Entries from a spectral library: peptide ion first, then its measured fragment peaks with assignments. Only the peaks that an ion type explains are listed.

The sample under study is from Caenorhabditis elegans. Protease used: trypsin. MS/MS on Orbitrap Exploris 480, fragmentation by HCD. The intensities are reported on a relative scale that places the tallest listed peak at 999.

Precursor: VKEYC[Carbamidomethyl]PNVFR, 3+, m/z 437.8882
120.08 420 imm(F)
133.04 280 imm(C(cam))
136.07 999 imm(Y)
175.12 353 y1
228.17 82 b2
308.17 104 y5-17(2+)
316.68 151 y5(2+)
322.19 292 y2
357.21 90 b3
421.26 255 y3
453.14 65 int. EYC[Carbamidomethyl]
518.27 82 y4-17
520.28 62 b4
535.29 271 y4
606.79 80 y9(2+)
615.32 249 y5-17
632.35 510 y5
680.31 105 b5
Confidence in the match: firm

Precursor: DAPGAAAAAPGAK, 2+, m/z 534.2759
127.09 243 int. PG-28
129.10 162 y1-18
147.11 76 y1
155.08 487 int. PG
159.08 113 a2
226.12 260 int. APG
297.15 182 int. APGA
372.22 367 y4
441.24 999 y11(2+)
514.30 139 y6
585.33 297 y7
656.37 260 y8
727.41 159 y9
784.42 332 y10
Confidence in the match: firm

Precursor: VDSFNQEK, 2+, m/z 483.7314
120.08 311 imm(F)
129.10 999 y1-18
130.09 154 y1-17
147.11 312 y1
187.11 891 a2
215.10 838 b2
258.14 119 y2-18
276.15 121 y2
302.13 73 b3
386.20 66 y3-18
387.19 104 y3-17
404.21 199 y3
518.25 199 y4
665.32 94 y5
735.33 76 y6-17
752.36 267 y6
Confidence in the match: firm

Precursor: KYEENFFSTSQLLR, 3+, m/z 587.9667
120.08 999 imm(F)
175.12 92 y1
207.11 188 int. FS-28
235.11 65 int. FS
529.35 59 y4
616.38 185 y5
647.26 111 b5-17
664.29 138 b5
717.42 117 y6
794.33 77 b6-17
804.45 383 y7
811.36 212 b6
951.51 74 y8
Confidence in the match: firm

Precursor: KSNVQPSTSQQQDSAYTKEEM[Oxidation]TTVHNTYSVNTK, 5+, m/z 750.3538
129.10 295 y1-18
216.10 187 int. SQ
248.16 144 y2
257.12 133 int. QQ
279.15 122 b5(2+)
362.20 202 y3
412.71 240 b8-18(2+)
429.25 291 b4
456.23 169 b9-18(2+)
501.23 119 int. PSTSQ
532.26 249 y9(2+)
539.29 151 b5-18
540.28 470 b5-17
557.30 999 b5
593.29 137 b11(2+)
629.28 136 int. PSTSQQ
721.34 192 y18(3+)
741.39 195 b7
745.01 118 y19(3+)
745.35 206 y19(3+) M+1
774.02 349 y20(3+)
812.38 678 y21(3+)
824.42 131 b8-18
842.43 275 b8
855.06 437 y22(3+)
885.40 143 y15(2+)
897.74 254 y23(3+)
926.45 220 y8
940.42 119 y24(3+)
949.44 135 y16(2+)
969.44 178 y25(3+)
999.97 128 y17(2+)
1057.52 208 b10
1063.51 207 y9
Confidence in the match: firm

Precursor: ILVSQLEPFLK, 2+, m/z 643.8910
129.10 94 y1-18
130.09 54 y1-17
147.11 123 y1
199.18 849 a2
216.10 106 int. SQ
227.17 999 b2
326.24 60 b3
428.75 87 y7-18(2+)
504.32 739 y4
633.36 195 y5
746.44 192 y6
874.51 92 y7
961.53 689 y8
1060.60 628 y9
Confidence in the match: firm